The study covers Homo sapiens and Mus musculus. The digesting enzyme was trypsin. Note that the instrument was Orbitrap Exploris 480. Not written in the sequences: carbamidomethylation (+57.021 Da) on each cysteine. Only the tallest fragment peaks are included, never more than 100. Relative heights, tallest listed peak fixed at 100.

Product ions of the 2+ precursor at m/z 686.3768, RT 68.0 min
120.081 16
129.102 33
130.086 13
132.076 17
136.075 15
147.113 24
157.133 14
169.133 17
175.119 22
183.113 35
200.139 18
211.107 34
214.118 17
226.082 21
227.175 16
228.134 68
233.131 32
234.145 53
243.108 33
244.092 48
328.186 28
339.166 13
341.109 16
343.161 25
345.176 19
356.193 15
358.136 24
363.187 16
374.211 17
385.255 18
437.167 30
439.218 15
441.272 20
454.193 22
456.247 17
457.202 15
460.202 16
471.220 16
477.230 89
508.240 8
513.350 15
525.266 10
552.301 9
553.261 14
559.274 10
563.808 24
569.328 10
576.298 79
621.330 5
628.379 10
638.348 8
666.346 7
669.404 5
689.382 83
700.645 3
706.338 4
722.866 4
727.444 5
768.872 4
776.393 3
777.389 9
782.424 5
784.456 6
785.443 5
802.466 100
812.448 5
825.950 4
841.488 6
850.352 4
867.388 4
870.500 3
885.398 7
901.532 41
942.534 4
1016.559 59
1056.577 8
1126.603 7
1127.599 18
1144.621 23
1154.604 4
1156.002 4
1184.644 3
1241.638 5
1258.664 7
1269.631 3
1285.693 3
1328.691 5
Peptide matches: {"LNQDVLLVNESK": "almost certain"}
PTMs: none; Calculated monoisotopic mass: 1370.7405 Da; Error: -1.1 ppm; Intensity explained: 72%; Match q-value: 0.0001; Protein: BLOC-2 complex member HPS5 (HPS5, Q9UPZ3); Taxon: Homo sapiens
Peaks accounted for: y1-H2O at 129.102, y1-NH3 at 130.086, y1 at 147.113, a2 at 200.139, b2-NH3 at 211.107, internal-VN at 214.118, internal-LL at 227.175, b2 at 228.134, y2 at 234.145, internal-NQ at 243.108, internal-QD at 244.092, internal-DVL at 328.186, b3-NH3 at 339.166, internal-QDV at 343.161, y3-H2O at 345.176, b3 at 356.193, internal-NQD at 358.136, y3 at 363.187, internal-DVLL at 441.272, b4-NH3 at 454.193, internal-QDVL at 456.247, internal-NQDV at 457.202, y4-NH3 at 460.202, b4 at 471.220, y4 at 477.230, b5-NH3 at 553.261, y5-NH3 at 559.274, y10-H2O++ at 563.808, y5 at 576.298, b6-NH3 at 666.346, y6 at 689.382, y7-H2O at 784.456, y7-NH3 at 785.443, y7 at 802.466, y8 at 901.532, y9 at 1016.559, y10-H2O at 1126.603, y10-NH3 at 1127.599, y10 at 1144.621, y11-NH3 at 1241.638, y11 at 1258.664